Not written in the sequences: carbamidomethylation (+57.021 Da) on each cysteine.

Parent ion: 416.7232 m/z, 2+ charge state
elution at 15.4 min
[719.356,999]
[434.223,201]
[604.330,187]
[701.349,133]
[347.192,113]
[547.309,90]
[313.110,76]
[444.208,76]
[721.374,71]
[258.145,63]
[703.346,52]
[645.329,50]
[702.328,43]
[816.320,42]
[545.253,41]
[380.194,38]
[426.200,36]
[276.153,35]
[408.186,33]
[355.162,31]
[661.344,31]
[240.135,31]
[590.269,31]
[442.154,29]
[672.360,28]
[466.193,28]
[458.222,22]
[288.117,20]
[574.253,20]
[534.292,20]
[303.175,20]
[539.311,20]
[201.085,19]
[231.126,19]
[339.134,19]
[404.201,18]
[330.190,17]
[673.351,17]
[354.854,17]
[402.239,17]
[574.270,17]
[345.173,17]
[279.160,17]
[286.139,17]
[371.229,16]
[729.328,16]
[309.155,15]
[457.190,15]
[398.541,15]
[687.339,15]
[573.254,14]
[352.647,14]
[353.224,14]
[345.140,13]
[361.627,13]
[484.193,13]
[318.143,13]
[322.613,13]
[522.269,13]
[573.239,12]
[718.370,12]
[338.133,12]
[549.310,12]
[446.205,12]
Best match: LN[+0.9840]GLSAEK (confident)
Formula: C35H61N9O14
Calculated mass: 831.4338 Da
Error: -2.3 ppm
Cleavages seen: 6 of 7
Protein: SapC surface layer protein (CCNA_00215, A0A0H3C4Q7)
Taxon: Caulobacter vibrioides
Measured neutral mass: 831.432 Da
Order not fixed by the main ion series: E7-K8
Identified fragments:
- 201.085: AE internal
- 258.145: a3
- 276.153: y2
- 286.139: b3
- 288.117: SAE internal
- 347.192: y3
- 434.223: y4
- 547.309: y5
- 604.330: y6
- 701.349: y7-H2O
- 702.328: y7-NH3
- 719.356: y7

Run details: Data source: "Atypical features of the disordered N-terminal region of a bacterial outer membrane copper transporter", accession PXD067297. The sample was sourced from Caulobacter vibrioides NA1000. Periplasmic/OM extraction with Zwittergent, FASP digestion with trypsin or trypsin/Glu-C, nanoElute C18 column, timsTOF Pro PASEF, Mascot search. Experimental condition: strain: NA1000; medium: PYE. The protease here was trypsin. Instrument for these spectra: timsTOF Pro.